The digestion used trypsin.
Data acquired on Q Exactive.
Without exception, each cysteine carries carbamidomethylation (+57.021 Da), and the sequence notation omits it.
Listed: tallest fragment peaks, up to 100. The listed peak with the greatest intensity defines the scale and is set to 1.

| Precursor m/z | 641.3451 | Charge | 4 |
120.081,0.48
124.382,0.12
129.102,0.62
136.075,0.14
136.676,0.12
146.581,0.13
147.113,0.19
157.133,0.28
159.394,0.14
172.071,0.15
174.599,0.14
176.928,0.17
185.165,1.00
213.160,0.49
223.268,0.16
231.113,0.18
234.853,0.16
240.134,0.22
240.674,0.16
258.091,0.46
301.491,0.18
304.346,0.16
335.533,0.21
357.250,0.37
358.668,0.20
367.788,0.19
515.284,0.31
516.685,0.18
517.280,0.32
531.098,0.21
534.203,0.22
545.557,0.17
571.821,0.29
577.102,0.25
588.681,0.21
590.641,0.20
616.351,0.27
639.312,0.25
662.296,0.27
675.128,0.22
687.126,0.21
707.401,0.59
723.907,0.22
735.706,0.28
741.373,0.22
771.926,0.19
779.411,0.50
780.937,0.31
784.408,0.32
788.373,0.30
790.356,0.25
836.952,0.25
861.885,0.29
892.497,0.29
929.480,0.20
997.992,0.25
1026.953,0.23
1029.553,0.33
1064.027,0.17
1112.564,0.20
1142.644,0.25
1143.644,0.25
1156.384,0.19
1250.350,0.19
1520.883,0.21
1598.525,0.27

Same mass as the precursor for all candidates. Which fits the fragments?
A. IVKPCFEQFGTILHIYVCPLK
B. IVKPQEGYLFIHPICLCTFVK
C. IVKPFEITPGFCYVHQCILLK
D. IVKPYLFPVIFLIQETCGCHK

The answer is A. Matching b and y ions: 14 for A, 3 for B, 3 for C and 3 for D.

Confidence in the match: secure
Ions assigned: y1 = 147.113; y3 = 357.250; y4 = 517.280; y5 = 616.351; y6 = 779.411; y7 = 892.497; y8 = 1029.553; y8^2 = 515.284; y9 = 1142.644; y9^2 = 571.821; y12^2 = 707.401; y13^2 = 780.937; y18^3 = 741.373; b2 = 213.160; y1-H2O = 129.102; y13-H2O^2 = 771.926; a2 = 185.165; int(PCFE) = 534.203; F immonium = 120.081; Y immonium = 136.075; y9 13C = 1143.644